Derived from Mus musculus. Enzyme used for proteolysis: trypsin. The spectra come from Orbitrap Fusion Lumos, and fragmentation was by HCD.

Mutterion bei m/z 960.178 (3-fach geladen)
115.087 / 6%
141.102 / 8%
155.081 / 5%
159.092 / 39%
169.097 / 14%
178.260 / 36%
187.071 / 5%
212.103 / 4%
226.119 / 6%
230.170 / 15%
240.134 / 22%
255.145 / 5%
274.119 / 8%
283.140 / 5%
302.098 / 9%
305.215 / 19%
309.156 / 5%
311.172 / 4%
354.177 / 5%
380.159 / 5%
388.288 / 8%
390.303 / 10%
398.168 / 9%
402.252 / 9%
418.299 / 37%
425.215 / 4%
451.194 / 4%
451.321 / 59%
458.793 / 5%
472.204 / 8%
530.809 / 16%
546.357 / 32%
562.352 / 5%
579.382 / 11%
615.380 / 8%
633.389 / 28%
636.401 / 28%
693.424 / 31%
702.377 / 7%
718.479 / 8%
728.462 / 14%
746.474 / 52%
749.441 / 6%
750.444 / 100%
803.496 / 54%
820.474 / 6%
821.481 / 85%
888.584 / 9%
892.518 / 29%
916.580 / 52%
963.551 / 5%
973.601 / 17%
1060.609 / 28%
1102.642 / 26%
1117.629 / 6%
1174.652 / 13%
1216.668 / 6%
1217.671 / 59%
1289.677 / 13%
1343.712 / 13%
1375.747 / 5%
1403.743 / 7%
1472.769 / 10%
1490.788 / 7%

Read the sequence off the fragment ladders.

The neutral mass calculated from the precursor m/z 960.178 and charge 3+ is 2877.512 Da.

y ladder, starting at 19.018 for water plus a proton, read from the C-terminus:
y1 451.321: +432.303 = K(+304.21)
y2 579.382: +128.061 = Q
y3 636.401: +57.019 = G
y4 693.424: +57.023 = G
y5 750.444: +57.020 = G
y6 821.481: +71.037 = A
y7 892.518: +71.037 = A
y8 963.551: +71.033 = A
y9 1060.609: +97.058 = P
y10 1117.629: +57.020 = G
y11 1174.652: +57.023 = G
y12 1289.677: +115.025 = D
Gap between the last y ion and the whole peptide (MH+): 1588.84 = an open gap

We read the b series from the N-terminus, starting from a proton (1.007):
b1 418.299: +417.292 = L/I with the terminal +304.21
b2 546.357: +128.058 = Q
b3 633.389: +87.032 = S
b4 746.474: +113.085 = L/I
b5 803.496: +57.022 = G
b6 916.580: +113.084 = L/I
b7 973.601: +57.021 = G
b8 1102.642: +129.041 = E
b9 1217.671: +115.029 = D
b10 1403.743: +186.072 = W
b11 1490.788: +87.045 = S

From b 1490.788, y 1289.677 and the neutral mass: 99.06 = V

(+304.21)-IQSLGLGEDWSVDGGPAAAGGGQK(+304.21), calculated mass 2877.512 Da, is the peptide that was matched. The mass differences alone cannot distinguish L from I.

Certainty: secure, 99%
Assigned peaks: y1 = 451.321; y2 = 579.382; y3 = 636.401; y4 = 693.424; y5 = 750.444; y6 = 821.481; y7 = 892.518; y8 = 963.551; y9 = 1060.609; y9++ = 530.809; y10 = 1117.629; y11 = 1174.652; y12 = 1289.677; b1 = 418.299; b2 = 546.357; b3 = 633.389; b4 = 746.474; b5 = 803.496; b6 = 916.580; b7 = 973.601; b8 = 1102.642; b9 = 1217.671; b10 = 1403.743; b11 = 1490.788; y2-NH3 = 562.352; b3-H2O = 615.380; b4-H2O = 728.462; b11-H2O = 1472.769; a1 = 390.303; a4 = 718.479; a6 = 888.584; a10 = 1375.747; PA-CO internal = 141.102; GP internal = 155.081; PA internal = 169.097; GE internal = 187.071; GGP internal = 212.103; GPA internal = 226.119; PAA internal = 240.134; WS internal = 274.119; GGPA internal = 283.140; GED internal = 302.098; PAAA internal = 311.172; PAAAGG internal = 425.215; immonium W = 159.092; whole tag = 305.215